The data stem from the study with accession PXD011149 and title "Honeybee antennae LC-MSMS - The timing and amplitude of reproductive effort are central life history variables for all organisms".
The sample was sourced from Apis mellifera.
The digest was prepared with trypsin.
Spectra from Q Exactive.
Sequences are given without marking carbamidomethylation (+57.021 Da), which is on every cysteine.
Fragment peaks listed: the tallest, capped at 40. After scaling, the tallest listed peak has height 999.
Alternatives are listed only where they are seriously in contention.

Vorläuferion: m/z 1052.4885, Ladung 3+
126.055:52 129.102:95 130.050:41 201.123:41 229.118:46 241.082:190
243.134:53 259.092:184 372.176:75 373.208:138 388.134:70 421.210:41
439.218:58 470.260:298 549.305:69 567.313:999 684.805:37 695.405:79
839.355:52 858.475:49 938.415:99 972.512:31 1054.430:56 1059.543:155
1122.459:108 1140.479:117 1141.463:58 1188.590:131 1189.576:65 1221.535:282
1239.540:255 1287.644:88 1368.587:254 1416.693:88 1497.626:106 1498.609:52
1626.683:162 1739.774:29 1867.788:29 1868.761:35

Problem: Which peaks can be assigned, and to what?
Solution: y3 373.208; y4 470.260; y5 567.313; y6 695.405; y7 858.475; y8 972.512; y9 1059.543; y10 1188.590; y11 1287.644; y12 1416.693; b1 130.050; b2 259.092; b3 372.176; b7 839.355; b8 938.415; b10 1140.479; b11 1239.540; b12 1368.587; b12 2+ 684.805; b13 1497.626; b14 1626.683; b15 1739.774; y1-H2O 129.102; y5-H2O 549.305; b2-H2O 241.082; b10-H2O 1122.459; b11-H2O 1221.535; VE-CO internal 201.123; VE internal 229.118; EL internal 243.134; EEE internal 388.134; PPPE internal 421.210

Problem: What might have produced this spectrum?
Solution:
1) [Acetyl]-SELNTDHVDSVEEELEVESNYKPPPEK [high]

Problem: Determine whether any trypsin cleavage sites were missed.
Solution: Zero.